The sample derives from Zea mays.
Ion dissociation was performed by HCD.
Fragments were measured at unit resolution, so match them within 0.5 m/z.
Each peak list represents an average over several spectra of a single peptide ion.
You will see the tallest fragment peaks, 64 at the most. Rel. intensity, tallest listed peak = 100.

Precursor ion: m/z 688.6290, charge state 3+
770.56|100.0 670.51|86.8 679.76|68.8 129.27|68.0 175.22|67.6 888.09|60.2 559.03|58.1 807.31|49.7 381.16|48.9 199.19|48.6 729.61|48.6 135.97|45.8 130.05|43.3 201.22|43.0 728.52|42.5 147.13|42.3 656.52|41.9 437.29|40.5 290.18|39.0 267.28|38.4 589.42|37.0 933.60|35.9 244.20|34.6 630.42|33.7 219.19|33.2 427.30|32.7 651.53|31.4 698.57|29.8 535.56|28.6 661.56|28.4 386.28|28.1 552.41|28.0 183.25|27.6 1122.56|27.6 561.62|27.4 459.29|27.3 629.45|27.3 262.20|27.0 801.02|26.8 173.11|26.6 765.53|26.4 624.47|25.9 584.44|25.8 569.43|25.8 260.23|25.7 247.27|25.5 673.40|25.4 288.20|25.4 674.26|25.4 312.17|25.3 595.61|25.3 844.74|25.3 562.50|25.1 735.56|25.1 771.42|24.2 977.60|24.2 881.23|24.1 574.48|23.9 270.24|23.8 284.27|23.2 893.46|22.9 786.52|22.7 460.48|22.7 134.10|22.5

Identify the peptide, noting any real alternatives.
C[Carbamidomethyl]ESSLIDHNDQNVDFDR
Confidence: secure

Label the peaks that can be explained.
175.22 y1 | 219.19 y3++ | 262.20 a2 | 290.18 y2 or b2 | 437.29 y3 | 459.29 y11+++ | 552.41 y4 | 561.62 y9++ | 630.42 y10++ | 651.53 y5 | 698.57 b12-H2O++ | 735.56 y12-H2O++ | 765.53 y6 | 801.02 y13++ | 844.74 y14++ | 888.09 y15++ or b15++ | 893.46 y7 | 1122.56 y9

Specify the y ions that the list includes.
y1, y3, y4, y5, y6, y7, y9, y10, y11, y13 and y14.

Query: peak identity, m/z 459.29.
m/z 459.29 is assigned as y11+++, that is, the last 11 residues (DHNDQNVDFDR), charge 3+.